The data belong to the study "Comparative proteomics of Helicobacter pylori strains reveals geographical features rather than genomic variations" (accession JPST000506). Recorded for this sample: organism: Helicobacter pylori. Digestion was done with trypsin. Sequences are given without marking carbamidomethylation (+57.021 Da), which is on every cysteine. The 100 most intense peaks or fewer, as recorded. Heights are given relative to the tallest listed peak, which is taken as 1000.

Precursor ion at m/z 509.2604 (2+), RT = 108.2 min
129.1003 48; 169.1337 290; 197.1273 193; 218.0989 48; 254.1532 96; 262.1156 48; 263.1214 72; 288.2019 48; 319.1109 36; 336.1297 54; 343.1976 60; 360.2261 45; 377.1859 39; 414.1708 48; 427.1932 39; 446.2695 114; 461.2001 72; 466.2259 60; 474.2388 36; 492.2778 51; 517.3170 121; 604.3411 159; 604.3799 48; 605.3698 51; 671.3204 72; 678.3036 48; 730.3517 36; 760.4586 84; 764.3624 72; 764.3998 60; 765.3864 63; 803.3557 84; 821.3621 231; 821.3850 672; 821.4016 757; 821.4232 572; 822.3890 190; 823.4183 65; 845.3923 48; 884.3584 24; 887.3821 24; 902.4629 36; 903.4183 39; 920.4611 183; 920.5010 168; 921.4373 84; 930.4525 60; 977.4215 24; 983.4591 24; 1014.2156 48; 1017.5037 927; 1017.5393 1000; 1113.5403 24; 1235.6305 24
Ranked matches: {"PVGCSASALR": "99%"}
Modified residues: only the fixed ones
Molecular formula: C41H72N14O14S
Calculated mass: 1016.5073 Da
Bonds covered: 7 of 9
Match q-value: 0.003
Protein match: Hydroxyethylthiazole kinase (thiM, O25516)
Position in protein: 87-96
Protein's organism: Helicobacter pylori
Neutral mass: 1016.506 Da
Order not shown by the fragments: S7-A8, L9-R10
Matched peaks: 288.2019 y2, 446.2695 y4, 517.3170 y5, 604.3411 y6, 764.3624 y7, 821.4016 y8, 920.4611 y9, 197.1273 b2, 254.1532 b3, 902.4629 y9-H2O, 903.4183 y9-NH3, 169.1337 a2, 343.1976 internal ASAL